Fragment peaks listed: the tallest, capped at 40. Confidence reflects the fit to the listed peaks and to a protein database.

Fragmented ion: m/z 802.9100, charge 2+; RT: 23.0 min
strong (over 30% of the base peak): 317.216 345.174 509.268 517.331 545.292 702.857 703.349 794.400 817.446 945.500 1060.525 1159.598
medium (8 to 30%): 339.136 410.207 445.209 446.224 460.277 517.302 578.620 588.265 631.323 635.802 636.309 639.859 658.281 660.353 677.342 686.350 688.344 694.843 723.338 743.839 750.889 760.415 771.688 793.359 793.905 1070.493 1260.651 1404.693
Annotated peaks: 317.216 (y3 +VAK) | 517.331 (y5 +SI) | 760.415 (y7 +NE) | 817.446 (y8 +G) | 945.500 (y9 +Q) | 1060.525 (y10 +D) | 1159.598 (y11 +V) | 1260.651 (y12 +T) | 1404.693 (y14 +GS) | 702.857 (y14²⁺) | 345.174 (b4) | 446.224 (b5 +T) | 545.292 (b6 +V) | 750.889 (y15-NH3²⁺) | 1070.493 (b11-H2O) | 793.905 (precursor-H2O²⁺) | 794.400 (precursor-NH3²⁺)
Best match: SIGSTVDQGNESIVAK
Conf.: very strong, 99%
Not ruled out: nothing close
Modifications: none; Chemical formula: C66H113N19O27; Monoisotopic mass: 1603.8053 Da; Mass error: +0.1 ppm; Intensity explained: 60%; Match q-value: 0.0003; From protein: Rac GTPase-activating protein 1 (RACGAP1, A0A8D1GWA1); Residues: 203-218; Organism: Sus scrofa; Neutral mass: 1603.805 Da

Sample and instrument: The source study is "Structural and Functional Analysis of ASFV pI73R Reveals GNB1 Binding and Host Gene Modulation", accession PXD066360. Species of origin: Sus scrofa domesticus. Experimental condition: strain: WSL (wild boar lung cell line); material: cells; genotype: overexpression of ASFV pI73R-GFP. The enzyme used for digestion was trypsin. Instrument for these spectra: timsTOF Pro.